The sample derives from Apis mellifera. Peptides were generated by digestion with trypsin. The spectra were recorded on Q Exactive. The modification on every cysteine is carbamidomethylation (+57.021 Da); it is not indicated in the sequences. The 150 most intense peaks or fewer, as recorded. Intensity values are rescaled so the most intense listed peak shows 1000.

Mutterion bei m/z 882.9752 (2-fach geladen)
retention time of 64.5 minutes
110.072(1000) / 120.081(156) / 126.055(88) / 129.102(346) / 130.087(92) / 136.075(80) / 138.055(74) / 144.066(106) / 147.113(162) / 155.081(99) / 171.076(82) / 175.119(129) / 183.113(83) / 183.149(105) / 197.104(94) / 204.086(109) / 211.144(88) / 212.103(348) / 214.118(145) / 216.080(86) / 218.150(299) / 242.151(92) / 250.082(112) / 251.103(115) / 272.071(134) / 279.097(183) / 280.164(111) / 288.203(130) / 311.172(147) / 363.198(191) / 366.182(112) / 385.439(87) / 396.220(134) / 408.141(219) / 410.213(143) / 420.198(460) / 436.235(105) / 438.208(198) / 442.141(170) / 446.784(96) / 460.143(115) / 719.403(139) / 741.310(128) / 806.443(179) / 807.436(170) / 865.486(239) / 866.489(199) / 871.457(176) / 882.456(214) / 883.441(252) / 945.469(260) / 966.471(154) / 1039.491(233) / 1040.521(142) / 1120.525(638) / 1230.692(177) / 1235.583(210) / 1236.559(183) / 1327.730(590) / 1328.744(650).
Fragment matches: 110.07 is H immonium, 120.08 is F immonium, 129.10 is y1-H2O, 130.09 is y1-NH3, 147.11 is y1, 212.10 is GGP internal, 214.12 is b2, 218.15 is y2, 311.17 is VGGP internal, 396.22 is PLAN internal, 410.21 is a4, 420.20 is b4-H2O, 438.21 is b4, 1039.49 is b11, 1230.69 is y13, 1327.73 is y14, 1328.74 is y14+i
Best candidate: (carb)-GISHPGFSVGGPLANIAK
Est. probability: 35%
Neutral mass: 1763.936 Da